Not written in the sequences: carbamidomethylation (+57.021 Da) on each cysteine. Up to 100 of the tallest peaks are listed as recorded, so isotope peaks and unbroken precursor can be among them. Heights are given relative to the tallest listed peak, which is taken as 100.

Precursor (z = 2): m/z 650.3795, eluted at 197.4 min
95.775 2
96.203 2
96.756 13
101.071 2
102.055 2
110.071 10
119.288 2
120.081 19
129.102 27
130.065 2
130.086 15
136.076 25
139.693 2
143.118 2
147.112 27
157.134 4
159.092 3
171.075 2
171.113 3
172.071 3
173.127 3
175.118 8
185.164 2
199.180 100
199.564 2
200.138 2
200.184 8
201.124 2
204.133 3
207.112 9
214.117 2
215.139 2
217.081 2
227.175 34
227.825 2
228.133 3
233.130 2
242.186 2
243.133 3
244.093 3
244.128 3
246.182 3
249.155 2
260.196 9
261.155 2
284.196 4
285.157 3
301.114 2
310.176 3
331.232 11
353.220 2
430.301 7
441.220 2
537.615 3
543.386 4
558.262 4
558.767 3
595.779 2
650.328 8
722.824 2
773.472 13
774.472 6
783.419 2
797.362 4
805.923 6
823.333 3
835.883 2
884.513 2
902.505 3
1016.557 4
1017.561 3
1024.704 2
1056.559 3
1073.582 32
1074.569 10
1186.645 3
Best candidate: LLGNETEIVAIK (99%)
PTMs: none
Monoisotopic mass: 1298.7446 Da
Precursor error: -0.1 ppm
Explained intensity: 63%
Cleavages seen: 9 of 11
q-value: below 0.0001
Observed mass: 1298.744 Da
Peak annotations: 147.112 y1, 260.196 y2, 331.232 y3, 430.301 y4, 543.386 y5, 773.472 y7, 902.505 y8, 1016.557 y9, 1073.582 y10, 227.175 b2, 284.196 b3, 129.102 y1-H2O, 130.086 y1-NH3, 242.186 y2-H2O, 884.513 y8-H2O, 1056.559 y10-NH3, 199.180 a2, 143.118 LG-CO internal, 171.113 LG internal, 172.071 GN internal, 215.139 EI-CO internal, 243.133 EI internal, 244.093 NE internal, 285.157 LGN internal, 301.114 GNE internal, 102.055 imm. E, 200.184 a2 isotope, 774.472 y7 isotope, 1017.561 y9 isotope

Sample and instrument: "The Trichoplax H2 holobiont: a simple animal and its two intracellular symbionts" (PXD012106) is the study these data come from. The sample is from Trichoplax sp. H2. Enzymatic digestion was performed using trypsin. Recorded with HCD fragmentation (instrument: Q Exactive).